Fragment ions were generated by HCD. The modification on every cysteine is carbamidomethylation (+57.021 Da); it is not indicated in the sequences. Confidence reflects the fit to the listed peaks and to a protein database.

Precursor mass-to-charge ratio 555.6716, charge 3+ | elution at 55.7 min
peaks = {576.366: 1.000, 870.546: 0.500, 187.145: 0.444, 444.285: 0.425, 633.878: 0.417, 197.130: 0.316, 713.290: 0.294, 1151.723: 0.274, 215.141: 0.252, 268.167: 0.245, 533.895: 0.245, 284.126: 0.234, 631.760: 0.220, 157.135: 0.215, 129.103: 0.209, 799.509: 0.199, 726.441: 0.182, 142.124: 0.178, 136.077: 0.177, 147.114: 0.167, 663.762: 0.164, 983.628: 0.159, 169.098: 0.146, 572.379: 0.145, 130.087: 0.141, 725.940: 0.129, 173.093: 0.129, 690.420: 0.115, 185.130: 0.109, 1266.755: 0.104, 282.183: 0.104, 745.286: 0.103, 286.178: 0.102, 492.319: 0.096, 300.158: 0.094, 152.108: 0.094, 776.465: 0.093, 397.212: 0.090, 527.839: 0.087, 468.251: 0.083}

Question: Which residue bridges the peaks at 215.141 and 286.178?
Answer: Gap of 71.037 observed, consistent with residue mass 71.037 for alanine (A).

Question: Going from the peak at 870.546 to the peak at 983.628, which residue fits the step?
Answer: Delta = 113.082; match: leucine or isoleucine (L/I) (residue mass 113.084).

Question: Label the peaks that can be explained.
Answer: y1-18 at 129.10, y1-17 at 130.09, y1 at 147.11, internal AI-28 at 157.14, internal PA at 169.10, internal TA at 173.09, internal AI at 185.13, a2 at 187.15, b2-18 at 197.13, b2 at 215.14, b3-18 at 268.17, internal PAI at 282.18, internal DPA at 284.13, b3 at 286.18, internal AID at 300.16, internal AIDP at 397.21, y4 at 444.29, y9^2+ at 492.32, y10^2+ at 527.84, y5 at 572.38, y11^2+ at 576.37, y12^2+ at 633.88, y13^2+ at 690.42, y14^2+ at 725.94, y14^2+ 13C at 726.44, y15^2+ at 776.47, y7 at 799.51, y8 at 870.55, y9 at 983.63, y11 at 1151.72, y12 at 1266.76

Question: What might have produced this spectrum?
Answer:
* LTAIDPAIANLKPSLK, probability 0.99

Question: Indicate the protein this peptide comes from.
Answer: Protein eva-1 homolog C (EVA1C, P58658), residues 265 to 280.

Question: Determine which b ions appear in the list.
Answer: b2 and b3.